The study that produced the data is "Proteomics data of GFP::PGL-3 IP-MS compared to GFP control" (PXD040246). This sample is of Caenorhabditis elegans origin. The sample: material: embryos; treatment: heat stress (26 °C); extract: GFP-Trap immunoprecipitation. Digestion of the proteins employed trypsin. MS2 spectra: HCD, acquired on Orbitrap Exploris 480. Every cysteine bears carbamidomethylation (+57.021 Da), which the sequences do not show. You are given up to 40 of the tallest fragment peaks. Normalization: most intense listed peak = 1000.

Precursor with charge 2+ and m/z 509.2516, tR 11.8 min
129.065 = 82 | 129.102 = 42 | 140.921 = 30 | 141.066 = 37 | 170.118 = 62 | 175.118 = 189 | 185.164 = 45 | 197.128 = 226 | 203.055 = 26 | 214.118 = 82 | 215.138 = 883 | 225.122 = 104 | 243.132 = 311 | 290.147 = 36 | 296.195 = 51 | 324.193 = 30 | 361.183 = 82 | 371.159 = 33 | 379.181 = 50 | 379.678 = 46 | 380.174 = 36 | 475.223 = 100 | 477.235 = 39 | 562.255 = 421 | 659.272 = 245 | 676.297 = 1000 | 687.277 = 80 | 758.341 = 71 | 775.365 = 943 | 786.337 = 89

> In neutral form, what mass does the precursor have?
Taking the proton mass 1.00728 off the m/z and then multiplying by 2 gives 1016.489 Da.

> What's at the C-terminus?
Arginine, symbol R.

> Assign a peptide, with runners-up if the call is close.
* EIVNSNADR - 99%

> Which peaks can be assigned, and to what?
y1 = 175.118, y2 = 290.147, y3 = 361.183, y4 = 475.223, y5 = 562.255, y6 = 676.297, y7 = 775.365, b2 = 243.132, y6-NH3 = 659.272, y7-NH3 = 758.341, y7-H2O^2 = 379.181, b2-H2O = 225.122, b3-H2O = 324.193, a2 = 215.138, int. VN = 214.118

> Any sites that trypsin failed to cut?
It has none.

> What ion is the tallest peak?
m/z 676.297 is identified as y6, representing the last 6 residues (NSNADR), charge 1+.

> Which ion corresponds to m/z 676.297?
The ion y6 accounts for m/z 676.297: the last 6 residues (NSNADR), charge 1+.